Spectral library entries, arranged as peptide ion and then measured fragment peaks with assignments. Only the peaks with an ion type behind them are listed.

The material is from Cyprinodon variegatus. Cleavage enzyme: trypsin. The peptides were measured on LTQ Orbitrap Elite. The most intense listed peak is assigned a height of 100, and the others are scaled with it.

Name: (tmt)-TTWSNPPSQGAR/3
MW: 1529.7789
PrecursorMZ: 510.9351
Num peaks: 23
158.092 11 y(1)-NH3
175.119 16 y(1)
230.170 82 tag ion
303.178 11 y(3)
308.164 14 y(6) 2+
331.217 21 b(1)
356.691 10 y(7) 2+
404.271 7 a(2)
414.210 6 y(4)-NH3
432.266 41 b(2)
500.260 7 y(5)-H2O
518.269 21 y(5)
590.350 13 a(3)
598.293 13 y(6)-NH3
615.321 100 y(6)
618.345 13 b(3)
677.383 16 a(4)
687.365 22 b(4)-H2O
695.348 9 y(7)-NH3
705.375 16 b(4)
712.374 32 y(7)
791.426 6 a(5)
819.416 11 b(5)
Probability correct: 99%